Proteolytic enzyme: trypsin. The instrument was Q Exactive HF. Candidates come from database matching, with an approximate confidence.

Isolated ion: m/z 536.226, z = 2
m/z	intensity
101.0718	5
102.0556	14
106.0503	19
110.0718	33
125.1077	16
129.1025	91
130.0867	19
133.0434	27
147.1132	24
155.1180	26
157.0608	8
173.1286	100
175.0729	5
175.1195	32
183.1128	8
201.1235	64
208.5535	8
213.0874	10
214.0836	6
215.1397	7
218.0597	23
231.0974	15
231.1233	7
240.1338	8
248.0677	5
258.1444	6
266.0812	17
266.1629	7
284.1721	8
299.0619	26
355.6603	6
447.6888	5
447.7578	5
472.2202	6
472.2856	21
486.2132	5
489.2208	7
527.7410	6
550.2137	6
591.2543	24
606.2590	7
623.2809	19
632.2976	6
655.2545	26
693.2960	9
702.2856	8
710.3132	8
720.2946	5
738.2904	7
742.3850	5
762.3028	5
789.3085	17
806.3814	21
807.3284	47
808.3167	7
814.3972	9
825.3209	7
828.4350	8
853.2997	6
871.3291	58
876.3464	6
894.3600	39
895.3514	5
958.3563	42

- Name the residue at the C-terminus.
  It is serine (S).

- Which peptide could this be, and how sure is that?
  LSSEKGM[+15.9949]GC[+57.0215]S
Conf.: 0.99
Next best: none found

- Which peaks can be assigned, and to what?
  102.0556 immonium E, 106.0503 y1, 133.0434 immonium C(cam), 173.1286 a2, 183.1128 b2-H2O, 201.1235 b2, 248.0677 y2-H2O, 266.0812 y2, 591.2543 y6-CH4SO, 655.2545 y6, 720.2946 y7-CH4SO, 806.3814 b8, 807.3284 y8-CH4SO, 871.3291 y8, 894.3600 y9-CH4SO, 958.3563 y9